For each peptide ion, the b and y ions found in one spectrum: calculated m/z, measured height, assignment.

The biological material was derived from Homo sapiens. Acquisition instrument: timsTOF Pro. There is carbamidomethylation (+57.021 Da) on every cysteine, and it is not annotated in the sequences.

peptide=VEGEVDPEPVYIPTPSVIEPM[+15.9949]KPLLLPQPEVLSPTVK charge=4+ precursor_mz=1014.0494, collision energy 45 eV
* 415.182	100 = b4
* 654.382	91 = y12^2+
* 969.562	70 = y9
* 597.840	60 = y11^2+
* 1363.774	56 = y25^2+
* 1066.605	50 = y19^2+
* 952.426	49 = b9
* 444.282	48 = y4
* 872.509	46 = y8
* 531.314	45 = y5
* 485.284	44 = y9^2+
* 644.398	43 = y6
* 1214.558	43 = b11
* 1216.198	41 = y22^2+
* 1002.084	40 = y18^2+
* 880.040	38 = y16^2+
* 1051.494	35 = b10
* 514.251	24 = b5
* 855.373	22 = b8
* 629.278	21 = b6
* 1430.259	20 = b26^2+
* 1327.642	19 = b12
* 1123.147	18 = y20^2+
* 266.160	17 = y5^2+
* 743.466	17 = y7
* 1194.673	16 = y11
* 1655.862	10 = b30^2+
* 1264.724	8 = y23^2+
* 1315.248	7 = y24^2+

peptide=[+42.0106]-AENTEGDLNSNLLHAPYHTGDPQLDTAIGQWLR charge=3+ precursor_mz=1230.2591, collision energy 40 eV
* 357.140	100 = b3
* 1621.745	88 = b15
* 699.380	86 = y12^2+
* 1308.670	82 = y23^2+
* 1088.998	77 = b20^2+
* 1146.512	59 = b21^2+
* 1070.035	56 = y19^2+
* 659.362	53 = y5
* 1009.964	53 = b18^2+
* 759.279	40 = b7
* 458.188	32 = b4
* 843.484	32 = y7
* 944.531	26 = y8
* 1059.558	23 = y9
* 1373.123	11 = b25^2+

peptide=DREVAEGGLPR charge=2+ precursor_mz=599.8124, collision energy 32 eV
* 499.299	100 = y5
* 401.178	95 = b3
* 927.453	71 = b9
* 700.326	57 = b6
* 927.489	55 = y9
* 628.341	54 = y6
* 699.378	53 = y7
* 272.172	47 = y2
* 272.135	45 = b2
* 798.447	42 = y8
* 814.369	12 = b8
* 442.277	11 = y4
* 757.348	11 = b7

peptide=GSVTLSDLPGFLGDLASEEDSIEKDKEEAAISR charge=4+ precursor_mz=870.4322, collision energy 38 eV
* 1146.546	100 = y21^2+
* 244.129	75 = b3
* 1003.979	72 = y18^2+
* 446.272	71 = y4
* 927.478	63 = b10
* 1353.659	63 = y25^2+
* 1203.088	61 = y22^2+
* 903.489	59 = y8
* 262.151	57 = y2
* 1118.035	56 = y20^2+
* 545.293	55 = b6
* 968.461	54 = y17^2+
* 517.309	52 = y5
* 738.389	52 = y13^2+
* 860.423	50 = y15^2+
* 646.352	50 = y6
* 1060.521	48 = y19^2+
* 1305.132	47 = y24^2+
* 660.320	45 = b7
* 1018.516	42 = y9
* 795.902	40 = y14^2+
* 1276.622	36 = y23^2+
* 773.404	26 = b8
* 345.177	25 = b4
* 775.394	23 = y7
* 1074.547	21 = b11
* 458.261	11 = b5
* 1288.616	10 = b25^2+

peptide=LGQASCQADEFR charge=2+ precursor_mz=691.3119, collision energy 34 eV
* 451.230	100 = y3
* 566.257	95 = y4
* 322.187	60 = y2
* 1211.511	47 = y10
* 1060.436	42 = b10
* 1268.532	16 = y11

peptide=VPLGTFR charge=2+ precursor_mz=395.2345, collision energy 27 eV
* 593.341	100 = y5
* 480.257	60 = y4
* 423.235	39 = y3
* 690.393	35 = y6
* 322.187	8 = y2

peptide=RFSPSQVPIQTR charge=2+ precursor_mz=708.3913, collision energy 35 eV
* 703.352	100 = b6
* 391.209	95 = b3
* 1241.664	70 = b11
* 1012.557	65 = b9
* 1140.616	56 = b10
* 928.521	52 = y8
* 1259.674	52 = y11
* 802.421	49 = b7
* 713.430	48 = y6
* 614.362	16 = y5
* 1025.574	16 = y9

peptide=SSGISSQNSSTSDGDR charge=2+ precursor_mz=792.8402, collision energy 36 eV
* 347.167	100 = y3
* 432.209	67 = b5
* 549.226	65 = y5
* 1153.472	58 = y11
* 938.381	54 = y9
* 1240.504	52 = y12
* 232.093	48 = b3
* 345.177	48 = b4
* 761.342	47 = b8
* 519.241	43 = b6
* 1036.454	39 = b11
* 650.274	37 = y6
* 737.306	37 = y7
* 935.406	34 = b10
* 647.299	25 = b7
* 824.338	22 = y8
* 1066.440	21 = y10
* 462.194	18 = y4
* 848.374	10 = b9

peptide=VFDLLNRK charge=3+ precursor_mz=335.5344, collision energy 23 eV
* 530.341	100 = y4
* 758.452	44 = y6
* 417.257	42 = y3
* 265.674	36 = y4^2+
* 643.425	36 = y5
* 322.216	32 = y5^2+
* 303.214	21 = y2

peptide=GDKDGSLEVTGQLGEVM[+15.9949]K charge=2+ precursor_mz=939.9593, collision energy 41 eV
* 473.199	100 = b5
* 560.231	57 = b6
* 673.315	54 = b7
* 802.358	42 = b8
* 416.178	29 = b4
* 692.365	21 = y6
* 1077.561	21 = y10
* 901.426	11 = b9

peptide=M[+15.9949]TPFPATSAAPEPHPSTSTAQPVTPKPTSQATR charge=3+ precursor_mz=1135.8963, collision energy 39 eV
* 885.971	100 = y17^2+
* 493.212	74 = b4
* 641.859	73 = y12^2+
* 762.349	71 = b7
* 1208.117	71 = y23^2+
* 978.013	64 = y19^2+
* 705.889	61 = y13^2+
* 1279.154	55 = y25^2+
* 991.455	52 = b10
* 920.418	38 = b9
* 1086.590	30 = y10
* 1323.647	30 = b26^2+

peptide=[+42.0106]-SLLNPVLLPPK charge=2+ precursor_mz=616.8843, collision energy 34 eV
* 341.218	100 = y3
* 244.166	50 = y2
* 763.508	39 = y7
* 666.455	38 = y6
* 356.218	30 = b3
* 243.134	25 = b2
* 877.551	22 = y8
* 454.302	20 = y4
* 666.382	18 = b6
* 567.314	17 = b5
* 779.466	17 = b7
* 989.603	16 = b9
* 567.386	16 = y5
* 1086.656	16 = b10
* 990.635	13 = y9
* 470.261	12 = b4

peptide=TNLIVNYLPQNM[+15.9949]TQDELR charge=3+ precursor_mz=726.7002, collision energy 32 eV
* 624.288	100 = y10^2+
* 680.830	50 = y11^2+
* 454.711	25 = y7^2+
* 655.377	23 = b6
* 216.098	22 = b2
* 288.203	21 = y2
* 868.917	20 = y14^2+
* 908.414	20 = y7
* 1150.516	19 = y9
* 532.273	19 = y4
* 511.732	18 = y8^2+
* 660.331	18 = y5
* 329.182	17 = b3
* 1022.457	16 = y8
* 761.379	15 = y6
* 1360.653	15 = y11
* 818.441	14 = b7
* 1247.568	13 = y10
* 541.334	12 = b5
* 442.266	10 = b4
* 931.525	4 = b8

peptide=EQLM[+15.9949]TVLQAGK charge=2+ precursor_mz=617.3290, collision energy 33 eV
* 275.171	100 = y3
* 516.314	95 = y5
* 615.382	95 = y6
* 371.193	72 = b3
* 716.430	67 = y7
* 403.230	60 = y4
* 619.276	52 = b5
* 258.108	47 = b2
* 518.228	40 = b4
* 976.550	40 = y9
* 863.466	36 = y8
* 1087.545	36 = b10
* 718.344	31 = b6
* 959.487	19 = b8